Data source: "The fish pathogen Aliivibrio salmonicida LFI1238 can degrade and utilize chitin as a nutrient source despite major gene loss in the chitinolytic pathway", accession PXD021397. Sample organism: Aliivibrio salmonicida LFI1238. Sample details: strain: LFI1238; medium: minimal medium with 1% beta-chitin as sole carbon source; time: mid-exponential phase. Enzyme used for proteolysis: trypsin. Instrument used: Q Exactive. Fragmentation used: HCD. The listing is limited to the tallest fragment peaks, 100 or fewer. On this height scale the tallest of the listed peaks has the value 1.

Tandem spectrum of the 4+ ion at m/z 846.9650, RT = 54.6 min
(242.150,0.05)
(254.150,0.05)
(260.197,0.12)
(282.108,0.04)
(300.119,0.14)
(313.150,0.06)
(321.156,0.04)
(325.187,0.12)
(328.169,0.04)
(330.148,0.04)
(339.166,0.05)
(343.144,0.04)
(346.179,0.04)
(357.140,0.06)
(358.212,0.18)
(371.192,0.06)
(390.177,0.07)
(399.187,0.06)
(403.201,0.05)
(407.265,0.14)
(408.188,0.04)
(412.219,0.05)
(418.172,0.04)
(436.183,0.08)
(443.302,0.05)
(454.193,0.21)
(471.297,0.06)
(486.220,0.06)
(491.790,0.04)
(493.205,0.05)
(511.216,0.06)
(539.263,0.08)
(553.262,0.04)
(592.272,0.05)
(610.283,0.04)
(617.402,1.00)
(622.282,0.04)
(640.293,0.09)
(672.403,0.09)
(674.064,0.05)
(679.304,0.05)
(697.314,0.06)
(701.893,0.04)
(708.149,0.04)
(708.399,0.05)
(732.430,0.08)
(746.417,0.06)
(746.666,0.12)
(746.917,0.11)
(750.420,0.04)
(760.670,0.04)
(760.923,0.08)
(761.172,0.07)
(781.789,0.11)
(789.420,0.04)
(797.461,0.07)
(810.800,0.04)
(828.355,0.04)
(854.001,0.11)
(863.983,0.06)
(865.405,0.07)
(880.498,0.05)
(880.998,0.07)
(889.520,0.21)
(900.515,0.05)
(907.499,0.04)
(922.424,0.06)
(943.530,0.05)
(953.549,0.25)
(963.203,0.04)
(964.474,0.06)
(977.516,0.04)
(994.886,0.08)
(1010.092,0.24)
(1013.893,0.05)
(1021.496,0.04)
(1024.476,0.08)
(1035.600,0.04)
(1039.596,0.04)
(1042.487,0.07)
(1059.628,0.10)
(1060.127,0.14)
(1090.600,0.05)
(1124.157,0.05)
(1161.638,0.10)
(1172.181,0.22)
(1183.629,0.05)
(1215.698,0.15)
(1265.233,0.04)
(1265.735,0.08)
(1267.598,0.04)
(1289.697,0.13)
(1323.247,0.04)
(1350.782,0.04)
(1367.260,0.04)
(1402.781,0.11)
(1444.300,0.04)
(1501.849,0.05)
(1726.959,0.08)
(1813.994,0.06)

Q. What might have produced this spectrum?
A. TLMGPGPSDVSPQVLQALSRPTIGHLDPLFIK 0.99

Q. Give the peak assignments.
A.
m/z 242.150: internal LQ
m/z 260.197: y2
m/z 282.108: internal PSD-H2O
m/z 300.119: internal PSD
m/z 313.150: internal SPQ
m/z 325.187: internal PQV
m/z 328.169: b3-H2O
m/z 339.166: internal PGPS
m/z 343.144: internal MGPG
m/z 346.179: b3
m/z 357.140: internal GPSD
m/z 358.212: internal PLF
m/z 399.187: internal PSDV
m/z 403.201: b4
m/z 407.265: y3
m/z 412.219: internal VSPQ
m/z 454.193: internal PGPSD
m/z 471.297: internal PLFI
m/z 486.220: internal PSDVS
m/z 491.790: y8^2+
m/z 539.263: b6-H2O
m/z 553.262: internal PGPSDV
m/z 617.402: y5
m/z 732.430: y6
m/z 760.670: y29^4+
m/z 760.923: y29^4+ isotope
m/z 761.172: y29^4+ 2nd isotope
m/z 781.789: y21^3+
m/z 797.461: y14^2+
m/z 810.800: y22^3+
m/z 854.001: y15^2+
m/z 880.998: y16-NH3^2+
m/z 889.520: y16^2+
m/z 943.530: y26^3+
m/z 953.549: y17^2+
m/z 994.886: y28^3+
m/z 1010.092: y18^2+
m/z 1013.893: y29^3+
m/z 1024.476: b11-H2O
m/z 1039.596: y9
m/z 1042.487: b11
m/z 1059.628: y19^2+
m/z 1060.127: y19^2+ isotope
m/z 1172.181: y21^2+
m/z 1215.698: y22^2+
m/z 1265.233: y23^2+
m/z 1265.735: y23^2+ isotope
m/z 1267.598: b13
m/z 1350.782: y12